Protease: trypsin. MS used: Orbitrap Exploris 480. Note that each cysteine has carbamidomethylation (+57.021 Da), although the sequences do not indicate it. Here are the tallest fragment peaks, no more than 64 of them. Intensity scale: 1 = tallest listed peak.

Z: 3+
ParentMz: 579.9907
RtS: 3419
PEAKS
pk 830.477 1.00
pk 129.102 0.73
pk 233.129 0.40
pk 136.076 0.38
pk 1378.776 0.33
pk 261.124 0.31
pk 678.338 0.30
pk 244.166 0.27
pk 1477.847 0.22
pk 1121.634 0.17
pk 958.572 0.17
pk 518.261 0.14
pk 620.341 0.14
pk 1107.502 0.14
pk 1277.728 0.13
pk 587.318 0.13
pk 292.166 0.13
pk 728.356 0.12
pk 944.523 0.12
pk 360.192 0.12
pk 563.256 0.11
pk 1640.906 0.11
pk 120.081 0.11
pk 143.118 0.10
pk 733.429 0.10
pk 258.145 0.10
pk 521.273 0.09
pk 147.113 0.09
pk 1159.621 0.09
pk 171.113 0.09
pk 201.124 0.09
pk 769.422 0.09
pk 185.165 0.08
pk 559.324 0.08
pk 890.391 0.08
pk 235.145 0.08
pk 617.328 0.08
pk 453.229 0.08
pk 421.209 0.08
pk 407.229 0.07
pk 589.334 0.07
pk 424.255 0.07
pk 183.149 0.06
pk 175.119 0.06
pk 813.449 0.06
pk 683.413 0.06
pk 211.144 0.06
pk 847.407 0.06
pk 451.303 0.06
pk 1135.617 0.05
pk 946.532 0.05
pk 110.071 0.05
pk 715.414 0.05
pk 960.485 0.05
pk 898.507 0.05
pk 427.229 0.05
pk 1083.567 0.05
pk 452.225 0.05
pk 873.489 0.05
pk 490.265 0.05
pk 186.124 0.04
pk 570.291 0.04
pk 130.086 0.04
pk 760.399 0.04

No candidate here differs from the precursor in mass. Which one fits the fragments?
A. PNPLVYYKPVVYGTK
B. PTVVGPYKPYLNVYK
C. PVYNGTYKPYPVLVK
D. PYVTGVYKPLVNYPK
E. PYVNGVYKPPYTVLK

PYVTGVYKPLVNYPK (D). Matching b and y ions: 3 for A, 2 for B, 4 for C, 17 for D and 6 for E.

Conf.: secure
Peak annotations: 129.102 y1-H2O, 130.086 y1-NH3, 136.076 immonium Y, 147.113 y1, 183.149 int. PL-CO, 201.124 int. VT, 211.144 int. PL, 233.129 a2, 244.166 y2, 258.145 int. VTG, 261.124 b2, 292.166 int. YK, 360.192 b3, 407.229 y3, 421.209 int. YVTG, 424.255 int. PLVN, 490.265 a5, 518.261 b5, 521.273 y4, 587.318 int. PLVNY, 589.334 a6, 617.328 b6, 620.341 y5, 733.429 y6, 813.449 y7-NH3, 830.477 y7, 958.572 y8, 1121.634 y9, 1277.728 y11, 1378.776 y12, 1477.847 y13, 1640.906 y14